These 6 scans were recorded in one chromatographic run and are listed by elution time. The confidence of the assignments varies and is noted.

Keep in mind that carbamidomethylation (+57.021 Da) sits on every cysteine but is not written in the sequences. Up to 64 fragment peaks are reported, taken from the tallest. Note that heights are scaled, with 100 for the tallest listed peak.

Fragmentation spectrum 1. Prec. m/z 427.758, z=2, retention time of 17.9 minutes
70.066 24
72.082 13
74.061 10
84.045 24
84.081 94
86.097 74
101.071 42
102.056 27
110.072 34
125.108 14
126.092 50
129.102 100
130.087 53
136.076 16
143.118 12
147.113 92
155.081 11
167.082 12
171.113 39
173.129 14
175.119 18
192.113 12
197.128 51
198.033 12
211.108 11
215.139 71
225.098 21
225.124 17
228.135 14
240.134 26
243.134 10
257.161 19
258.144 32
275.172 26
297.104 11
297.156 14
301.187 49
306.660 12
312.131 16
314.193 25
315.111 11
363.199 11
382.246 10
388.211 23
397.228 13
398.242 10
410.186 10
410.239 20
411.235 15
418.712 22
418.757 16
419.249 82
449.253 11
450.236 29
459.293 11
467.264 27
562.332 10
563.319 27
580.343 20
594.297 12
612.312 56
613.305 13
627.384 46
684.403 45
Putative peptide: [Acetyl]-KGPAAIQK (good, 90%)
Elemental formula: C38H67N11O11
Protein: Keratin, type I cytoskeletal 9 (KRT9, P35527)
Residues the ladder does not order: P3-A4
What each peak is: immonium P (70.066), immonium Q-17 (84.045), immonium K-17 (84.081), immonium L/I (86.097), immonium Q (101.071), y1-18 (129.102), y1-17 (130.087), a1 (143.118), y1 (147.113), internal-GP (155.081), b1 (171.113), b2-17 (211.108), b2 (228.135), internal-PAA (240.134), y2-18 (257.161), y2-17 (258.144), y2 (275.172), internal-GPAA (297.156), y6^2 (314.193), prec-18^2 (418.757), prec-17^2 (419.249), b5-18 (449.253), b5-17 (450.236), y4 (459.293), b5 (467.264), b6-18 (562.332), b6-17 (563.319), b6 (580.343), y6 (627.384), y7 (684.403)

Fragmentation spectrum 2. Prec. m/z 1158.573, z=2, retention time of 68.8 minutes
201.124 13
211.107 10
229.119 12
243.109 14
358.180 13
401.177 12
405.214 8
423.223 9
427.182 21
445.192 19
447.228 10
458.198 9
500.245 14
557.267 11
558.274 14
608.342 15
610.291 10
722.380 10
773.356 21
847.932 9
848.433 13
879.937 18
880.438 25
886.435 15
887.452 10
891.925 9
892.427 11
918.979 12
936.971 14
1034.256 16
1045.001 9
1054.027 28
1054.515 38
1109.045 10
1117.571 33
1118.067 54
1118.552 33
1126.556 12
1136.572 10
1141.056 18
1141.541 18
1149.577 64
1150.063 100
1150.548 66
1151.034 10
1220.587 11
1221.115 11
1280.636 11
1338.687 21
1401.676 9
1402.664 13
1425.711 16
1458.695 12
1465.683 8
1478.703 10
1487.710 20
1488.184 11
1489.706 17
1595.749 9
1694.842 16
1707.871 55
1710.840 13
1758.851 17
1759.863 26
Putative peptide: [Acetyl]-SVSELPIM[Oxidation]HQDWLNGKEFK (speculative, 35%)
What each peak is: a2 (201.124), b2-18 (211.107), b2 (229.119), internal-PIM[Oxidation] (358.180), y3-18 (405.214), y3 (423.223), b4-18 (427.182), b4 (445.192), b5 (558.274), y5 (608.342), y6 (722.380), y14-64^2 (847.932), y14-64^2+i (848.433), y14^2 (879.937), y14^2+i (880.438), y9-18 (1118.552), y9 (1136.572), prec-18^2 (1149.577), prec-17^2 (1150.063), y11 (1401.676), y14 (1758.851), y14+i (1759.863)

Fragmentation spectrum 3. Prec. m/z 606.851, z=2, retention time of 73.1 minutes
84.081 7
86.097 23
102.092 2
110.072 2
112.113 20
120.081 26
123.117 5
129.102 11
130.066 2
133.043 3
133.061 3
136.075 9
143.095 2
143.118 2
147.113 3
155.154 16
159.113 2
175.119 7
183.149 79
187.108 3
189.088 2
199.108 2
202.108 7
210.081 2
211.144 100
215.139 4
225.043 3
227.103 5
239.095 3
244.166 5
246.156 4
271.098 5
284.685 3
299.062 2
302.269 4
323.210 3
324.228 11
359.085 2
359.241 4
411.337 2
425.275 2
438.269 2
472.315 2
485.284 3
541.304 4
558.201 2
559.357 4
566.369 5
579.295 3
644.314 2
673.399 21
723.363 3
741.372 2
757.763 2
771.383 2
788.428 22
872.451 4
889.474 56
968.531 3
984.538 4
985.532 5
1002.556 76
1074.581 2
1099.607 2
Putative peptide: [Delta:H(2)C(2)]-IALTDNSLIAR (tentative, 55%)
What each peak is: immonium L/I (86.097), a1 (112.113), y1 (175.119), a2 (183.149), b2 (211.144), internal-LT (215.139), y2 (246.156), b3 (324.228), y3 (359.241), b4 (425.275), y5 (559.357), y6 (673.399), b7-18 (723.363), b7 (741.372), y7 (788.428), y8-17 (872.451), y8 (889.474), y9-18 (984.538), y9-17 (985.532), y9 (1002.556)

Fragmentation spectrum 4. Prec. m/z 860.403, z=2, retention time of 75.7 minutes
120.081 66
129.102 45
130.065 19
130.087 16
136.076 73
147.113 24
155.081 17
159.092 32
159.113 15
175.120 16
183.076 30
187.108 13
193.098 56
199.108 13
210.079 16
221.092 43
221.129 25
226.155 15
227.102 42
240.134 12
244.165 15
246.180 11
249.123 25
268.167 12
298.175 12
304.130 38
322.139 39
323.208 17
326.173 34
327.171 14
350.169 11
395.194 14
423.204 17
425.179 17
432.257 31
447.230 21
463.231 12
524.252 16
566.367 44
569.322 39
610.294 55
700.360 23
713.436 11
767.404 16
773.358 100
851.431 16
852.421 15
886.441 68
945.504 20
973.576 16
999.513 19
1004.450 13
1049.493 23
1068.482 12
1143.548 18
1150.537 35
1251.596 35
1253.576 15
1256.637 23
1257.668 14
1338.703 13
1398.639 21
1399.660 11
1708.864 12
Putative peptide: GYTFTTYWMHWVK (firm, 99%)
Elemental formula: C85H110N18O19S
Protein: ScFv 6H8 protein (scFv 6H8, Q7TQM2)
Termini: one end was not made by the enzyme
Residues the ladder does not order: G1-Y2
What each peak is: immonium F (120.081), y1-18 (129.102), y1-17 (130.087), immonium Y (136.076), y1 (147.113), immonium W (159.092), a2 (193.098), b2 (221.092), internal-TF-28 (221.129), y2 (246.180), internal-TF (249.123), b3-18 (304.130), b3 (322.139), internal-TFT (350.169), y3 (432.257), y4 (569.322), y5 (700.360), y6 (886.441), y7 (1049.493), y8 (1150.537), y9 (1251.596), y10 (1398.639)

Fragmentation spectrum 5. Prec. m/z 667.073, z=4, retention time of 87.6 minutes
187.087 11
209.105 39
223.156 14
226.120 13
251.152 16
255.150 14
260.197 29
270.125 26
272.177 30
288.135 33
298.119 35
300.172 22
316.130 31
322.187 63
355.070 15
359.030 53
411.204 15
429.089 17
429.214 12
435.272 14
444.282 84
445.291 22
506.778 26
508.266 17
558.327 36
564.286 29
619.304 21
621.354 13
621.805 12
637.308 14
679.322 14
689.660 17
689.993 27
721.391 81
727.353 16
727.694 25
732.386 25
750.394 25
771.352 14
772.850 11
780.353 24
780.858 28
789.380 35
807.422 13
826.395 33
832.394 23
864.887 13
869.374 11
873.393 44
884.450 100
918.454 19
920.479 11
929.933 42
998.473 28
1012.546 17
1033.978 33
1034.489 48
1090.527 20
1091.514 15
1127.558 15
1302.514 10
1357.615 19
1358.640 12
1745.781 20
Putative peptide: GLEWLAHIWW[Dioxidation]DDDKYYNPALK (speculative, 30%)
What each peak is: y2 (260.197), internal-LAH (322.187), internal-LEW-18 (411.204), internal-LEW (429.214), internal-LAHI (435.272), internal-WLAH (508.266), y16^3 (689.660), y16^3+i (689.993), y17^3 (727.353), y17^3+i (727.694), y12-18^2 (771.352), y12^2 (780.353), y12^2+i (780.858), y18^3 (789.380), b7 (807.422), y19^3 (832.394), y13-17^2 (864.887), y13^2 (873.393), y14^2 (929.933), y15^2 (998.473), y16^2 (1033.978), y17^2 (1090.527), y13 (1745.781)

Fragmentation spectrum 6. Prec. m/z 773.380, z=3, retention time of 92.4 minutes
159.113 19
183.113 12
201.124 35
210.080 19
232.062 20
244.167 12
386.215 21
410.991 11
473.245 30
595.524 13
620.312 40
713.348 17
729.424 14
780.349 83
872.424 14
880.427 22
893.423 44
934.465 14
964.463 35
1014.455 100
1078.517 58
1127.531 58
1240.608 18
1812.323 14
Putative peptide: no confident match

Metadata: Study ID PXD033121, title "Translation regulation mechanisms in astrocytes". The sample analysed here came from Mus musculus. Proteolysis: trypsin. Fragmentation by HCD; spectra measured on Q Exactive HF.